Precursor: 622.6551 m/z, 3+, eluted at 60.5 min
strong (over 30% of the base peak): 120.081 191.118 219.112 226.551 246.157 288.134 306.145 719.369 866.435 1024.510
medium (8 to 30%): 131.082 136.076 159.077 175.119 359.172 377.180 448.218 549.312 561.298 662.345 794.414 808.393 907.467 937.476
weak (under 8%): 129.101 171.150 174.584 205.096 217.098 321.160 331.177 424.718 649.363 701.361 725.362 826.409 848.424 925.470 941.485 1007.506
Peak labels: 120.081 Imm-F, 549.312 y5, 175.119 y1, 131.082 a2, 794.414 y8, 907.467 b10-H2O, 808.393 b9-H2O, 159.077 b2, 941.485 y9, 925.470 b10, 826.409 b9, 725.362 b8
Interpretation: SATTGHVATVFGSTGFLGR
Reliability: 0.90
PTMs: none
Chemical formula: C82H128N24O26
Share of listed intensity explained: 21%
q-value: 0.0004
Neutral mass: 1864.943 Da
Probable co-eluting peptide: AFSAFGTLSDAR (2+, m/z 621.81): 219.112 b2, 246.157 y2, 306.145 b3, 377.180 b4, 448.218 y4, 561.298 y5, 662.345 y6, 719.369 y7, 866.435 y8, 937.476 y9, 1024.510 y10

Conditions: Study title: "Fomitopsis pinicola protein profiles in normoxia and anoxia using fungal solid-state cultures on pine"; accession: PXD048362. The specimen is from Fomitopsis pinicola. Proteolysis was carried out with trypsin. Note that the instrument was Orbitrap Exploris 480.